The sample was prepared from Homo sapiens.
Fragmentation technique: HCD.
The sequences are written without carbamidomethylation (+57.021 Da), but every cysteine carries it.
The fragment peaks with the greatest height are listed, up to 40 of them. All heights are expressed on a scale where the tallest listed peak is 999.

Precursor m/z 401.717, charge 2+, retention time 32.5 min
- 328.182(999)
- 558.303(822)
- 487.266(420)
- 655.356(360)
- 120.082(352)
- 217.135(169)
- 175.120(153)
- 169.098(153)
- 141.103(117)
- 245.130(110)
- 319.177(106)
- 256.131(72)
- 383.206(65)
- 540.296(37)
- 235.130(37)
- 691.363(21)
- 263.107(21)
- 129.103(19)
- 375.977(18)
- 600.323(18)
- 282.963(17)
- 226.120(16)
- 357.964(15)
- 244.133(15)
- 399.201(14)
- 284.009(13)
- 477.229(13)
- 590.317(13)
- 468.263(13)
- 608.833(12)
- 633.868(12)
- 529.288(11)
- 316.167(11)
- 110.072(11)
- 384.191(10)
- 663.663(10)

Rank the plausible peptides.
FPASPQR (probable, 95%)

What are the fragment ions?
imm(F) = 120.082, int. PA-CO = 141.103, int. PA = 169.098, y1 = 175.120, a2 = 217.135, int. PQ = 226.120, y4-H2O++ = 235.130, y4++ = 244.133, b2 = 245.130, int. PAS = 256.131, b3 = 316.167, y6-H2O++ = 319.177, y6++ = 328.182, y3-NH3 = 383.206, int. ASPQ = 384.191, y4 = 487.266, y5-H2O = 540.296, y5 = 558.303, y6 = 655.356

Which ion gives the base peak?
The ion at m/z 328.182 is y6++, corresponding to the last 6 residues (PASPQR), charge 2+.

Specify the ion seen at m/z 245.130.
Peak m/z 245.130 -> b2: the first 2 residues (FP), charge 1+.